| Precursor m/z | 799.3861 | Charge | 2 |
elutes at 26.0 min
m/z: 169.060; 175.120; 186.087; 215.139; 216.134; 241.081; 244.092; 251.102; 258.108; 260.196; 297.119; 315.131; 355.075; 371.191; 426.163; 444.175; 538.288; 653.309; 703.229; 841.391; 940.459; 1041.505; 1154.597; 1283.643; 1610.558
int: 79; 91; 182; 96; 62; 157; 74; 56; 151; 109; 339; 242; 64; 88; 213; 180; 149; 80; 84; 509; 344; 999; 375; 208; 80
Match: EGQEITVSTDYDLK (very strong, 99%)
Elemental formula: C68H108N16O28
Theoretical neutral mass: 1596.7519 Da
Precursor error: +3.6 ppm
Intensity explained: 87%
Observed mass: 1596.758 Da
Residues the ladder does not order: E1-Q3, S8-T9, Y11-D12, L13-K14
Matched peaks: {"169.060": "b2-18", "186.087": "int. GQ", "215.139": "int. IT", "258.108": "int. QE", "260.196": "y2", "297.119": "b3-18", "315.131": "b3", "371.191": "int. QEI", "426.163": "b4-18", "444.175": "b4", "538.288": "y4", "653.309": "y5", "841.391": "y7", "940.459": "y8", "1041.505": "y9", "1154.597": "y10", "1283.643": "y11"}

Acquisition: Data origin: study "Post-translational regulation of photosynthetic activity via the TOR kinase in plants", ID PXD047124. In terms of species, the sample is from Nicotiana benthamiana. The sample: material: leaf; treatment: biotin labelling; time: 30 min; extract: streptavidin enrichment of biotinylated proteins. Protease: trypsin. Fragment spectra were generated by HCD and measured on Q Exactive.